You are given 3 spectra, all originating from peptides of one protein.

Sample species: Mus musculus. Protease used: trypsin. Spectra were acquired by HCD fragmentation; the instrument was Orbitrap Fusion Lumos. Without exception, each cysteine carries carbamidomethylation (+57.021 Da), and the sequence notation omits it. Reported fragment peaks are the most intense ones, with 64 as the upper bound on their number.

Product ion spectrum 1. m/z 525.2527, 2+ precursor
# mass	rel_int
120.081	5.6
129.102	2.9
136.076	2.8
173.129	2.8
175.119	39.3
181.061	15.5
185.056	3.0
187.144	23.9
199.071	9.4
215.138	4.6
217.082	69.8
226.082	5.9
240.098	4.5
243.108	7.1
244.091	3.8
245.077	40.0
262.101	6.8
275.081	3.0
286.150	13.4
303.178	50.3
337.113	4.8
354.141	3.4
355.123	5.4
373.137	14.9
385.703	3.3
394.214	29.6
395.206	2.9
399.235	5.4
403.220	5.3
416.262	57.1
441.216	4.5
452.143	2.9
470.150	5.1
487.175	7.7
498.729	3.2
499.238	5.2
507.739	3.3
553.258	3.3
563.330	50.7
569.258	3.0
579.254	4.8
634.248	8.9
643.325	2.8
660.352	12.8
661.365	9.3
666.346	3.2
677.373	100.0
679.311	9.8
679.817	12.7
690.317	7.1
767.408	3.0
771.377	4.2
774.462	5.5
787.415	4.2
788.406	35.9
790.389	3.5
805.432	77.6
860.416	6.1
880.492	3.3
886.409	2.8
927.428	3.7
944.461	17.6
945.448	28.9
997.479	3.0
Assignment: DEQNFLQR [very strong, 99%]
Identified fragments: 677.37 [y5], 805.43 [y6], 217.08 [a2], 416.26 [y3], 563.33 [y4], 303.18 [y2], 245.08 [b2], 175.12 [y1], 788.41 [y6-17], 373.14 [b3], 286.15 [y2-17], 660.35 [y5-17], 634.25 [b5], 487.18 [b4], 243.11 [int. QN], 120.08 [imm. F], 399.24 [y3-17], 355.12 [b3-18], 403.22 [y6^2], 470.15 [b4-17]

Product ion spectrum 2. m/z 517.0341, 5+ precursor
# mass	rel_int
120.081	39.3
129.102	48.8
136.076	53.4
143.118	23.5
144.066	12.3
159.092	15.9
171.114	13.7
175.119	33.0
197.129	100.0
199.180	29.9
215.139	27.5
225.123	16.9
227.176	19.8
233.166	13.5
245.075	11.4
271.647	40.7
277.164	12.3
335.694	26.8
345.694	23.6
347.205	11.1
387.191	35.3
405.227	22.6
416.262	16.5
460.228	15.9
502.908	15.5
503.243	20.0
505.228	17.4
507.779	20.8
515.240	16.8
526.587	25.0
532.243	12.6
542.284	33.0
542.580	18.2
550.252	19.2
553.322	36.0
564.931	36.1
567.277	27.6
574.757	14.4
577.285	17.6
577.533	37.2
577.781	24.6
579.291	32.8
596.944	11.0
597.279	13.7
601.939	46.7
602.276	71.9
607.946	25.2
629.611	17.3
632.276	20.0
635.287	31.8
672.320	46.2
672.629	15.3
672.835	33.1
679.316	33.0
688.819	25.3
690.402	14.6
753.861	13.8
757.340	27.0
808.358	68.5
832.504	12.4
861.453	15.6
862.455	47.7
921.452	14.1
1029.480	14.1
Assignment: [+42.0106]-TKDYQDFQHLDNDNDHHQLR [very strong, 99%]
Identified fragments: 136.08 [imm. Y], 120.08 [imm. F], 553.32 [y4], 387.19 [b3], 175.12 [y1], 635.29 [y15^3], 688.82 [y11^2], 345.69 [y5^2], 632.28 [y10^2], 550.25 [b4], 416.26 [y3], 460.23 [y7^2], 597.28 [y14^3+i], 532.24 [b4-18], 144.07 [b1], 277.16 [y4^2], 596.94 [y14^3]

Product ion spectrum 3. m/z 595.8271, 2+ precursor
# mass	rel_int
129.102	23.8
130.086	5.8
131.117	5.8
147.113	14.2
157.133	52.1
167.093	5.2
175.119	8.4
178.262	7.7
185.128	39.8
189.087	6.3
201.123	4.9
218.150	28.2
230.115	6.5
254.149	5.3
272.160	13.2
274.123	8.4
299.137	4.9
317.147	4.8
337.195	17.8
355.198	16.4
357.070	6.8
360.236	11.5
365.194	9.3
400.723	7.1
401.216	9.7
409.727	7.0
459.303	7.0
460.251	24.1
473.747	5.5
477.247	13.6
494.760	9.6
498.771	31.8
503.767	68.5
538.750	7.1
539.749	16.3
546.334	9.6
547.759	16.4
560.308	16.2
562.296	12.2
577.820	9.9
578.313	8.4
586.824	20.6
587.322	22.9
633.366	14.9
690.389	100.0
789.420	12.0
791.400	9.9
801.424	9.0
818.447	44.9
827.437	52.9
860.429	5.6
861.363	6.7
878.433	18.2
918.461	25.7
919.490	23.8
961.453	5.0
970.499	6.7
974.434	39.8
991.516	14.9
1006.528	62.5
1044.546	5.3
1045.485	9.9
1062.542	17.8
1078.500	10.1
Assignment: ALSTQGSSVGRK [very strong, 99%]
Identified fragments: 690.39 [y7], 503.77 [y10^2], 1006.53 [y10], 157.13 [a2], 818.45 [y8], 185.13 [b2], 460.25 [y9^2], 919.49 [y9], 129.10 [y1-18], 587.32 [parent-18^2+i], 586.82 [parent-18^2], 355.20 [b4-18], 560.31 [y11^2], 633.37 [y6], 147.11 [y1], 272.16 [b3], 360.24 [y3], 401.22 [y8-17^2], 494.76 [y10-18^2], 546.33 [y5], 801.42 [y8-17], 400.72 [y8-18^2], 409.73 [y8^2], 459.30 [y4], 230.12 [int. TQ], 189.09 [int. ST], 130.09 [y1-17], 1044.55 [b11], 254.15 [b3-18], 299.14 [int. STQ-18], 201.12 [int. LS], 317.15 [int. STQ]

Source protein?
Asialoglycoprotein receptor 1 (Asgr1, P34927).

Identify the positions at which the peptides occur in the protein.
TKDYQDFQHLDNDNDHHQLR (2-21), ALSTQGSSVGRK (89-100), DEQNFLQR (195-202).

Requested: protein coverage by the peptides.
14% of the protein: 40 of 284 residues.